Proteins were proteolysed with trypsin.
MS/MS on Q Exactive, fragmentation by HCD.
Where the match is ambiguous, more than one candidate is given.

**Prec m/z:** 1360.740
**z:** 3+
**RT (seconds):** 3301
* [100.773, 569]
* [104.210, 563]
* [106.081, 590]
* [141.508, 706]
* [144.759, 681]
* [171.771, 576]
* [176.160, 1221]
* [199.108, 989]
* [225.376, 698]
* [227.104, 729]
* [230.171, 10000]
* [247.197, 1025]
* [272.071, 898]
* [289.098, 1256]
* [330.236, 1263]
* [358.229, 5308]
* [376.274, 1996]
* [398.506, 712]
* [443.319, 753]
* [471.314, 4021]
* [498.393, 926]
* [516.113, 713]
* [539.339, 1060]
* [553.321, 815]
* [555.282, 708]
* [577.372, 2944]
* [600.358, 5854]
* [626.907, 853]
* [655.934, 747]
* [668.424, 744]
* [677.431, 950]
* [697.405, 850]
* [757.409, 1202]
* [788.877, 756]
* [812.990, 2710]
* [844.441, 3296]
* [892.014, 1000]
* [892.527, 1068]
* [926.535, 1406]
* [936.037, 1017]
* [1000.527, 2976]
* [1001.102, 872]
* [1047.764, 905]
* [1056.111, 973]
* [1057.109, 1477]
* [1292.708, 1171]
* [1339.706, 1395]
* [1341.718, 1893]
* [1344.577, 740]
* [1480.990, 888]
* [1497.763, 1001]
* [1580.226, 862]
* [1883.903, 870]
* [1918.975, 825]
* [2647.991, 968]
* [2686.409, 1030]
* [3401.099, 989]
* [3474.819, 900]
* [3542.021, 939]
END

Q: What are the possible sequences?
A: [+229.1629]-QLEPVK[+229.1629]VTVGDSASLQC[+57.0215]QLAGTPEIGVSW[+31.9898]YK[+229.1629]
Confidence in the match: 90%

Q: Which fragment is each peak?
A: [(376.27, "y1"), (539.34, "y2"), (757.41, "y3"), (844.44, "y4"), (1000.53, "y6"), (1339.71, "y9"), (358.23, "b1"), (471.31, "b2"), (600.36, "b3"), (697.41, "b4"), (577.37, "b6++"), (626.91, "b7++"), (677.43, "b8++"), (812.99, "b11++"), (892.01, "b13++"), (1056.11, "b16++"), (668.42, "b8-H2O++"), (926.54, "b14-H2O++"), (330.24, "a1"), (443.32, "a2"), (199.11, "internal TP"), (227.10, "internal EP"), (289.10, "internal QC[+57.0215]"), (230.17, "cleaved tag")]